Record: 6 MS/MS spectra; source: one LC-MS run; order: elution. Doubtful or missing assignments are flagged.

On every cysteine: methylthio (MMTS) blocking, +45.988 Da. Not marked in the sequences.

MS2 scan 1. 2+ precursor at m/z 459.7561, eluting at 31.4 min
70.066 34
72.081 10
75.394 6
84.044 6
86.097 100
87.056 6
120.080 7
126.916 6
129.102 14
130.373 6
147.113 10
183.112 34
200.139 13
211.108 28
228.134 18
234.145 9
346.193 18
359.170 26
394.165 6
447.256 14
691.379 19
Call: LNPFNVSK, 75%; alternatively anything else, 25%
Interpreted peaks:
70.066 34 imm P
72.081 10 imm V
75.394 6 ?
84.044 6 ?
86.097 100 imm L/I
87.056 6 imm N
120.080 7 imm F
126.916 6 ?
129.102 14 y1-H2O
130.373 6 ?
147.113 10 y1
183.112 34 ?
200.139 13 a2
211.108 28 b2-NH3
228.134 18 b2
234.145 9 y2
346.193 18 y6^2+
359.170 26 int(NPF)
394.165 6 ?
447.256 14 y4
691.379 19 y6

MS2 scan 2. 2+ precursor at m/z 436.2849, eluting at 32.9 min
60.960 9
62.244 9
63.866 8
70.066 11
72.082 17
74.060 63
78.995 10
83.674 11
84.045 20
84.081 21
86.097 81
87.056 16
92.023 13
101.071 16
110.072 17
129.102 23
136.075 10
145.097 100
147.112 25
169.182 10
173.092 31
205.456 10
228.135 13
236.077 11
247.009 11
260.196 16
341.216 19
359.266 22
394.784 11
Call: TANLIVIK, 45%; alternatively anything else, 55%
Interpreted peaks:
60.960 9 ?
62.244 9 ?
63.866 8 ?
70.066 11 ?
72.082 17 imm V
74.060 63 a1
78.995 10 ?
83.674 11 ?
84.045 20 ?
84.081 21 imm K-NH3
86.097 81 imm L/I
87.056 16 imm N
92.023 13 ?
101.071 16 ?
110.072 17 ?
129.102 23 y1-H2O
136.075 10 ?
145.097 100 a2
147.112 25 y1
169.182 10 ?
173.092 31 b2
205.456 10 ?
228.135 13 int(NL)
236.077 11 ?
247.009 11 ?
260.196 16 y2
341.216 19 int(NLI)
359.266 22 y3
394.784 11 ?

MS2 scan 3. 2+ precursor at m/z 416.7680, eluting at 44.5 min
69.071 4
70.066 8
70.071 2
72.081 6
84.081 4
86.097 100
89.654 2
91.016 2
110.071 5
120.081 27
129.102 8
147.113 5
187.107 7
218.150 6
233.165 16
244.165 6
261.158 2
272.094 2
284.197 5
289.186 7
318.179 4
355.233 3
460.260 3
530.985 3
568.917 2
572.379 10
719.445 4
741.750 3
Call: unassigned

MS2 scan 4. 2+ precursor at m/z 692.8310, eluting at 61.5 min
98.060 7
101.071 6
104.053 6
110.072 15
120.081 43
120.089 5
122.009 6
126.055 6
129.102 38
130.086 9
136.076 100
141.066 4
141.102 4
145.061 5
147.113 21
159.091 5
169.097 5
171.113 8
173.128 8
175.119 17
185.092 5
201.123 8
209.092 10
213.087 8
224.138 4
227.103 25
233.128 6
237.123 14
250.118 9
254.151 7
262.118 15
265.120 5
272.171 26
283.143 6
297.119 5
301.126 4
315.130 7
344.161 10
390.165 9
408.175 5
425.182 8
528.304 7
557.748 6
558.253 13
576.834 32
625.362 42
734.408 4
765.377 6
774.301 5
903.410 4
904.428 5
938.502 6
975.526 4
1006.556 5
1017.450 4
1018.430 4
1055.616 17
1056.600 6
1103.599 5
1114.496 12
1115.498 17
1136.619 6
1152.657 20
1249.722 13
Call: unassigned

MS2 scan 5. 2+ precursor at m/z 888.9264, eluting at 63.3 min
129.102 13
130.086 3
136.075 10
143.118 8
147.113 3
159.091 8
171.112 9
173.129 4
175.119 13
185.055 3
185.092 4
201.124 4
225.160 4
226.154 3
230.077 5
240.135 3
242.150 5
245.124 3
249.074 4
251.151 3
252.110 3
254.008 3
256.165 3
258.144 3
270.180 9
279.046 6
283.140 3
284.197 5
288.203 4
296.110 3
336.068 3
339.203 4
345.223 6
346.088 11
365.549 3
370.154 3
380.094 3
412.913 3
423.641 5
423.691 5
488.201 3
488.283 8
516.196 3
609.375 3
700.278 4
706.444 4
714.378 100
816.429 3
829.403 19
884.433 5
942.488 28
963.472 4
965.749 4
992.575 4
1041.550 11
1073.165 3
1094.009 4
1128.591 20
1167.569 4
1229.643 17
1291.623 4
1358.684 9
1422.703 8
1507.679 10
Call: unknown

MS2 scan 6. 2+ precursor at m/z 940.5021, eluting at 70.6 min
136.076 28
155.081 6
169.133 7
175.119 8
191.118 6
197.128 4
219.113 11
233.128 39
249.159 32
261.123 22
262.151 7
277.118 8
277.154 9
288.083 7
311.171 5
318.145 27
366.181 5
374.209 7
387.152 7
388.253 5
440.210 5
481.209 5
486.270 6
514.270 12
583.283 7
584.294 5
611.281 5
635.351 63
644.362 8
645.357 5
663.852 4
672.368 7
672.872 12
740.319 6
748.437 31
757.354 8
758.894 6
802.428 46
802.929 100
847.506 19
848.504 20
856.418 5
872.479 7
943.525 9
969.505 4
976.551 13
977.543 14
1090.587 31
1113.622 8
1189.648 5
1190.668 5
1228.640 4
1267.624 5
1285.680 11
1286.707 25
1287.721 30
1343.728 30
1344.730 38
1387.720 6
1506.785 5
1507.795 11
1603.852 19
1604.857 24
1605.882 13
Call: no confident match

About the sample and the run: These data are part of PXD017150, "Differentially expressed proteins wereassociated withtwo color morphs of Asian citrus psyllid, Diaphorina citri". The sample was sourced from Diaphorina citri. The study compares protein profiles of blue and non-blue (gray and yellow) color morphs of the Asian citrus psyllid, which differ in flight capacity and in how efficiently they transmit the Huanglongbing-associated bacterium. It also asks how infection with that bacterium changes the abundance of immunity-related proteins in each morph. Proteolysis was carried out with trypsin. Instrument: Q Exactive.